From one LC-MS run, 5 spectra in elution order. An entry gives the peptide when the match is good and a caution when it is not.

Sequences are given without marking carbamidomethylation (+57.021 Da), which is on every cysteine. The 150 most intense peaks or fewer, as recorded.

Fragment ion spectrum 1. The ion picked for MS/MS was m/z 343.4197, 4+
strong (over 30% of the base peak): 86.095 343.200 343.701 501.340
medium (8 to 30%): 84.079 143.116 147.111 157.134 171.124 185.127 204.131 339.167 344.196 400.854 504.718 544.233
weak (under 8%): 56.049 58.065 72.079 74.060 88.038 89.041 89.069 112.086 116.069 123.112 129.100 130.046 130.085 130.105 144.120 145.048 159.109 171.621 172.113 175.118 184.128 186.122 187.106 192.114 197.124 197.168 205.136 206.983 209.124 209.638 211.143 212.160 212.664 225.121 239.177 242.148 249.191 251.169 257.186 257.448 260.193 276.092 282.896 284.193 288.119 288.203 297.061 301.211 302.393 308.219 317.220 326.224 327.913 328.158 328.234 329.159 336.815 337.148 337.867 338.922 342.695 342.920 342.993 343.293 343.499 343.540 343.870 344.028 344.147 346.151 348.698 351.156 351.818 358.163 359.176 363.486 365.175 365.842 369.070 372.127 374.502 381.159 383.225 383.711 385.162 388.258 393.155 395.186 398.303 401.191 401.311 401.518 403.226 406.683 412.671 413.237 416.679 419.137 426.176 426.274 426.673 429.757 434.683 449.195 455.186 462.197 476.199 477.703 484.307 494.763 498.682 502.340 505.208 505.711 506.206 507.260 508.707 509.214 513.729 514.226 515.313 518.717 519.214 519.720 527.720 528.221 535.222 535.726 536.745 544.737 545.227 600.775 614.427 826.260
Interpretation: GILAADESTGTIGK plus a potassium ion in place of a proton (+37.956 Da), site not determined [90%]
Peaks accounted for:
- y1, 147.111
- y1^2, 74.060
- y2, 204.131
- y3, 317.220
- y3^2, 159.109
- y4^2, 209.638
- y10^2, 508.707
- y11^2, 544.233
- y12^2, 600.775
- y13^4, 329.159
- b3, 284.193
- b5, 426.274
- y1-H2O, 129.100
- y1-NH3, 130.085
- y2-H2O, 186.122
- y2-NH3, 187.106
- y11-H2O^2, 535.222
- a2, 143.116
- prec-H2O^4, 338.922
- prec-NH3^4, 339.167
- imm. K-NH3, 84.079
- imm. L/I, 86.095
- a2+i, 144.120
- y2+i, 205.136
- y11-H2O^2+i, 535.726
- y11^2+i, 544.737

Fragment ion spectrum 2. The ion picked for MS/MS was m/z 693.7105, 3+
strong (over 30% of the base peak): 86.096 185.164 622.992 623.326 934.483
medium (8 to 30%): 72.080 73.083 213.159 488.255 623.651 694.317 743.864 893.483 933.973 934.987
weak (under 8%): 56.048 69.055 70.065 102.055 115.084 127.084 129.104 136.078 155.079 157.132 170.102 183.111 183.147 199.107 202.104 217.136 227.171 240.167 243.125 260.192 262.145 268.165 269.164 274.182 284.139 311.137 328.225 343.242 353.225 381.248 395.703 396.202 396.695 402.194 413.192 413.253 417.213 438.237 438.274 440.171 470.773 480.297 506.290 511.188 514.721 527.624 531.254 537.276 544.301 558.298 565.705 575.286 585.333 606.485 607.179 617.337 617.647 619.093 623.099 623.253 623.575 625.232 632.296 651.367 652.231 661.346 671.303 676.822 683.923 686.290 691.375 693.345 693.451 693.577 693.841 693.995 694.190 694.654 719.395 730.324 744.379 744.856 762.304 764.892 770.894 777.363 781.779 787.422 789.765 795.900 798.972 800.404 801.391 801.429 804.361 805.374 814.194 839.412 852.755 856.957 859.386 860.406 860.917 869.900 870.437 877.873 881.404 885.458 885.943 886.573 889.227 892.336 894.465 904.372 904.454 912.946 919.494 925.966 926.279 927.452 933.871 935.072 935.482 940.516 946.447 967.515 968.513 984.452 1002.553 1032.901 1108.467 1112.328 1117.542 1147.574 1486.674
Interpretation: VLPGLLGGSADLASSNMTLLK plus a sodium ion in place of a proton (+21.982 Da), site not determined [25%]
Peaks accounted for:
- y8, 893.483
- y15^2, 743.864
- y16^2, 800.404
- y17^2, 856.957
- y18^2, 885.458
- y19^2, 933.973
- y19^3, 622.992
- b2, 213.159
- y1-H2O, 129.104
- y8-H2O^2, 438.237
- a2, 185.164
- internal LPG, 268.165
- internal TLL, 328.225
- internal LPGL, 381.248
- internal PGLLG, 438.274
- imm. P, 70.065
- imm. V, 72.080
- imm. L/I, 86.096
- y19^3+i, 623.326
- y19^2+i, 934.483
- y19^2+2i, 934.987
- y19^2+3i, 935.482

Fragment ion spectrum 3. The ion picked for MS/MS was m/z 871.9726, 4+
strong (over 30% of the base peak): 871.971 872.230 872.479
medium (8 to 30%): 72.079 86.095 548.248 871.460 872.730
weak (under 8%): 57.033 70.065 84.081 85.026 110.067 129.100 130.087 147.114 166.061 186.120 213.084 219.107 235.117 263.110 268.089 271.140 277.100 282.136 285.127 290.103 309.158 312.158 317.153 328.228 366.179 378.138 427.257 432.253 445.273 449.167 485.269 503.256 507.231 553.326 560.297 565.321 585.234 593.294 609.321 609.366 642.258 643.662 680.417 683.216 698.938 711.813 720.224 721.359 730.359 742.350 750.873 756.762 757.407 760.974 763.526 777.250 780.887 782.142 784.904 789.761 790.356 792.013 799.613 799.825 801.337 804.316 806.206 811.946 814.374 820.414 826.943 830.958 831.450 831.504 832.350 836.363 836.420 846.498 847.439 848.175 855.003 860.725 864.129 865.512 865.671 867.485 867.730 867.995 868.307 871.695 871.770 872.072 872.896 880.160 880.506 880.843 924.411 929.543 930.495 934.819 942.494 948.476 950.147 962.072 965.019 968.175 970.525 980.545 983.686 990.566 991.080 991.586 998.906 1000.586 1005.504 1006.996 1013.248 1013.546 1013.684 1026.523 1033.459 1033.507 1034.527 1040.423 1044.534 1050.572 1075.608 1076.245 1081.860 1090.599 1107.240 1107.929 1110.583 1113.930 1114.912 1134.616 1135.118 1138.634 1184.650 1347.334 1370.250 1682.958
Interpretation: (+27.99)-HPDAVTVVTGIVGCAGLKPTVAAIEAGKDIALANK [40%]
Peaks accounted for:
- y1, 147.114
- y4, 445.273
- y9, 929.543
- y10, 1000.586
- y11^2, 565.321
- y19^2, 962.072
- y20^2, 990.566
- y23^2, 1134.616
- y23^3, 756.762
- y24^3, 789.761
- y27^3, 880.160
- b1, 166.061
- b2, 263.110
- b3, 378.138
- b5, 548.248
- b8, 847.439
- b9, 948.476
- b10, 1005.504
- b10^2, 503.256
- b12^2, 609.321
- y1-NH3, 130.087
- b7-H2O, 730.359
- b19-NH3^2, 942.494
- a2, 235.117
- prec-H2O^4, 867.485
- prec-NH3^4, 867.730
- imm. P, 70.065
- imm. V, 72.079
- imm. K-NH3, 84.081
- imm. L/I, 86.095
- y23^2+i, 1135.118

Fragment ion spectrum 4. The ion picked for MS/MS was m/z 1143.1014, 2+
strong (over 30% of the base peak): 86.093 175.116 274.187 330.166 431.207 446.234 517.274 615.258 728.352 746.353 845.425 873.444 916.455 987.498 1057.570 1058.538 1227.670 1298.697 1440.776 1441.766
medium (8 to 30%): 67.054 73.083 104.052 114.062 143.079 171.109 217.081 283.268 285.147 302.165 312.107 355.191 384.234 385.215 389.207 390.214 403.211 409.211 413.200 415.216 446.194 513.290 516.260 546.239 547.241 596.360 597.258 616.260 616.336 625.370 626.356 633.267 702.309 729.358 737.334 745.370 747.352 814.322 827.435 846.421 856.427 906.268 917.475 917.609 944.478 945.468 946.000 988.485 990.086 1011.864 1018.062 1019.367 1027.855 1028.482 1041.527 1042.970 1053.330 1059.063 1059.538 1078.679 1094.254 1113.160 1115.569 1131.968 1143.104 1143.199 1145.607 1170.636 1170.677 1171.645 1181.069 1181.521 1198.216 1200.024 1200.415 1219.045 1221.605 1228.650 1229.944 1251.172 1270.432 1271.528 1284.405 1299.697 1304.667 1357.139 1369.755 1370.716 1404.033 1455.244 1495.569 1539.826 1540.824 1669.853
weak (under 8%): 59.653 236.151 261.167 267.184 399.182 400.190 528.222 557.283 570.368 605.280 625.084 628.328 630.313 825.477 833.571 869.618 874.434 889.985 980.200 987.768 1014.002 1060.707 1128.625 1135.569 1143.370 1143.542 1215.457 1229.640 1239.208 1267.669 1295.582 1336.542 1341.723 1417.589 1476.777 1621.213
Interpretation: (+27.99)-STLTDSLVAAAGIIAQEVAGDVR [85%]
Peaks accounted for:
- y1, 175.116
- y2, 274.187
- y3, 389.207
- y4, 446.234
- y5, 517.274
- y6, 616.336
- y7, 745.370
- y8, 873.444
- y9, 944.478
- y10, 1057.570
- y11, 1170.636
- y12, 1227.670
- y13, 1298.697
- y14, 1369.755
- y15, 1440.776
- y16, 1539.826
- b2, 217.081
- b3, 330.166
- b4, 431.207
- b5, 546.239
- b6, 633.267
- b7, 746.353
- b8, 845.425
- b9, 916.455
- b10, 987.498
- b11, 1058.538
- b12, 1115.569
- b13, 1228.650
- b14, 1341.723
- b17, 1669.853
- y8-NH3, 856.427
- b4-H2O, 413.200
- b5-H2O, 528.222
- b6-H2O, 615.258
- b7-H2O, 728.352
- a3, 302.165
- a6, 605.280
- prec^2, 1143.104
- internal DSLV, 415.216
- imm. L/I, 86.093
- b5+i, 547.241
- b6-H2O+i, 616.260
- b7-H2O+i, 729.358
- b7+i, 747.352
- b8+i, 846.421
- b11+i, 1059.538
- y11+i, 1171.645
- y13+i, 1299.697
- y16+i, 1540.824

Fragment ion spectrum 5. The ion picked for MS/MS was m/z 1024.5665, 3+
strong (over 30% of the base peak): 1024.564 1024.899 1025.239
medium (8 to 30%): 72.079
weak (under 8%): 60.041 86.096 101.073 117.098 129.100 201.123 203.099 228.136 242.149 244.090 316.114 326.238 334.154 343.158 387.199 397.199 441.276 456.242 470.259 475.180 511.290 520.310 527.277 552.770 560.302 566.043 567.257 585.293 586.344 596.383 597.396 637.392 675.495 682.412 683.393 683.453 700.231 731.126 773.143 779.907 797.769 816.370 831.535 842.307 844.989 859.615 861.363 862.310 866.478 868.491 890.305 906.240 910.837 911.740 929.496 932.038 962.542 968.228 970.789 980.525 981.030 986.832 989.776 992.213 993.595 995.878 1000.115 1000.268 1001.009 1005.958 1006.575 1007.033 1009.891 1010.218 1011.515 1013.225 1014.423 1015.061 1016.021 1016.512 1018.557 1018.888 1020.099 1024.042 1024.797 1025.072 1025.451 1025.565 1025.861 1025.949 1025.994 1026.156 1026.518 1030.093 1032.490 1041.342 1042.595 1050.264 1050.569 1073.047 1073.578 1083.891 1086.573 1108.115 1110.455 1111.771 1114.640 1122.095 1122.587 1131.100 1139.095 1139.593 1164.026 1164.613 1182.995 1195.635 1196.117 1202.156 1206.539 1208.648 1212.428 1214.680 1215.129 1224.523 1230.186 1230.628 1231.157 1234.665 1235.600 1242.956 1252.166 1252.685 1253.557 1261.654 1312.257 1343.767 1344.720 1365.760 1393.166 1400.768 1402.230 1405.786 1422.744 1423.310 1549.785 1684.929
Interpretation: VQDLLLLDVTPLSLGIETAGGVMTVLIPR plus a potassium ion in place of a proton (+37.956 Da), site not determined [20%]; alternatively VQDLLLLDVTPLSLGLETAGGVMTVLIPR with a potassium ion in place of a proton (+37.956 Da); the site is not settled [20%]
The I/L forms fit the peaks equally well.
Peaks accounted for, assuming the first:
- y5, 597.396
- y10, 1042.595
- y12, 1214.680
- y19^2, 962.542
- y22^2, 1139.095
- y23^2, 1195.635
- y24^2, 1252.166
- b2, 228.136
- b3, 343.158
- b4, 456.242
- b6, 682.412
- prec-H2O^3, 1018.557
- imm. V, 72.079
- imm. L/I, 86.096
- prec-H2O^3+i, 1018.888

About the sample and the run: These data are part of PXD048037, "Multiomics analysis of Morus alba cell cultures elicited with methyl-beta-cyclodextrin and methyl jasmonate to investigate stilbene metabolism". The specimen is from Morus alba. Sample conditions: material: suspension culture cells; extract: total protein, phenol extraction, tryptic digest; time: 48 h. Enzyme used for proteolysis: trypsin. The fragmentation method was CID, and the measurements were made on 6550 iFunnel Q-TOF LC/MS.